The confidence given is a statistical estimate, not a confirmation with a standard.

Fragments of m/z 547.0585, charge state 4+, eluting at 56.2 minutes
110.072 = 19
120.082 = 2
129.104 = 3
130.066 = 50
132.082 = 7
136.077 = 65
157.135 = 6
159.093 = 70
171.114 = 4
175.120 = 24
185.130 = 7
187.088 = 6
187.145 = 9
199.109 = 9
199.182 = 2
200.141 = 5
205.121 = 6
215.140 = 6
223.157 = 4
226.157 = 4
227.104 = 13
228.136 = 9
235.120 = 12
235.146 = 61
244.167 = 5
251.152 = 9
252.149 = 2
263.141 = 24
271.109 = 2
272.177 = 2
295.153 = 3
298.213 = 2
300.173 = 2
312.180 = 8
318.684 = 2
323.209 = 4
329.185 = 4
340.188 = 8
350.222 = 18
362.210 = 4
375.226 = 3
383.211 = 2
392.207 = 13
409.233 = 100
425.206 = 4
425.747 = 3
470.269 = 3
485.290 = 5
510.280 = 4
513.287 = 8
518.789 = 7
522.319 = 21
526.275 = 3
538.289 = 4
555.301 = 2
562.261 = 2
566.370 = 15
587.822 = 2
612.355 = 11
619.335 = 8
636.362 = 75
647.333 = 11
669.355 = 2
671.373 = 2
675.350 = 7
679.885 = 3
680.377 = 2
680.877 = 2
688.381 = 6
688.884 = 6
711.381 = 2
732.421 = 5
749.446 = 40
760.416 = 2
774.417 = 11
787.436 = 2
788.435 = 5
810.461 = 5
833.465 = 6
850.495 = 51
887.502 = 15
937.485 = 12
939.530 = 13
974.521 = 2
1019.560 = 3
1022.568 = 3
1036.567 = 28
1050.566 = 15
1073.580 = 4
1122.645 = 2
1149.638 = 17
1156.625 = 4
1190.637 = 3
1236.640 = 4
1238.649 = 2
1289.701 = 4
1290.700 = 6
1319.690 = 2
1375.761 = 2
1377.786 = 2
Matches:
1. VYVLHPTPELWTLNLPHR (99%)
Calculated mass: 2184.1844 Da
Precursor mass error: +9.4 ppm
Cleavages seen: 12 of 17
Source protein: tRNA (adenine(58)-N(1))-methyltransferase catalytic subunit TRMT61A (TRMT61A, Q96FX7)
Location: 66-83
Species: Homo sapiens
Neutral mass: 2184.205 Da
Ion assignments: 110.072 H immonium | 136.077 Y immonium | 159.093 W immonium | 171.114 int(PT-CO) | 175.120 y1 | 187.145 int(TL-CO) | 199.109 int(PT) | 200.141 int(LN-CO) | 205.121 y3++ | 215.140 int(TL) | 223.157 int(LH-CO) | 227.104 int(PE) | 228.136 int(LN) | 235.120 int(HP) | 235.146 a2 | 251.152 int(LH) | 263.141 b2 | 272.177 int(LW-CO) | 295.153 y2-NH3 | 300.173 int(LW) | 312.180 y2 | 318.684 y5++ | 329.185 int(TLN) | 340.188 int(PEL) | 350.222 int(VLH) | 362.210 b3 | 375.226 y6++ | 392.207 y3-NH3 | 409.233 y3 | 425.206 int(PTPE) | 425.747 y7++ | 510.280 y8-NH3++ | 513.287 int(YVLH) | 518.789 y8++ | 522.319 y4 | 538.289 int(PTPEL) | 612.355 b5 | 619.335 y5-NH3 | 636.362 y5 | 688.381 y11++ | 688.884 y11++ isotope | 732.421 y6-NH3 | 749.446 y6 | 787.436 y13++ | 810.461 b7 | 833.465 y7-NH3 | 850.495 y7 | 1149.638 b10 | 1375.761 y11

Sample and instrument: Sample origin: Homo sapiens. MS/MS fragmentation: HCD.